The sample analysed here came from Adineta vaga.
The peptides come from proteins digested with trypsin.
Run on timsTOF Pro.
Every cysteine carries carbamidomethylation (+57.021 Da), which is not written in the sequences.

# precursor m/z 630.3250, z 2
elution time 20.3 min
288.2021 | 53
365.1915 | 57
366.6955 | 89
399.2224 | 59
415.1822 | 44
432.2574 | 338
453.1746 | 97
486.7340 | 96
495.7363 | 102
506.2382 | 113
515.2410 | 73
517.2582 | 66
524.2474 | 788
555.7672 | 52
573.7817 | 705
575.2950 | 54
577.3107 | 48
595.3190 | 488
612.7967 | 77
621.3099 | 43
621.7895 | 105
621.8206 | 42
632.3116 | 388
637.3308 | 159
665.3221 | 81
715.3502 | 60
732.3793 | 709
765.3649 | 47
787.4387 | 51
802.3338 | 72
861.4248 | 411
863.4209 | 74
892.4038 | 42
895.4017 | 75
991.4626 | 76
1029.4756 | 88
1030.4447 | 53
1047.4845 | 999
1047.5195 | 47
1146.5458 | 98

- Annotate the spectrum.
  y6++ 366.6955, b4 399.2224, int. VGEE 415.1822, y4 432.2574, int. GEEH 453.1746, y8-H2O++ 486.7340, y8++ 495.7363, y9-H2O++ 515.2410, y9++ 524.2474, y10++ 573.7817, y5-H2O 577.3107, y5 595.3190, p-H2O++ 621.3099, a6 637.3308, b6 665.3221, y6-NH3 715.3502, y6 732.3793, y7 861.4248, y9-H2O 1029.4756, y9 1047.4845, y10 1146.5458

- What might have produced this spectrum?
  IVGEEHYSVAR
ID confidence: confident, 99%
Next best: -

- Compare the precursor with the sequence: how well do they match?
  The calculated m/z equals 630.3226; accordingly, the error equals +3.8 ppm.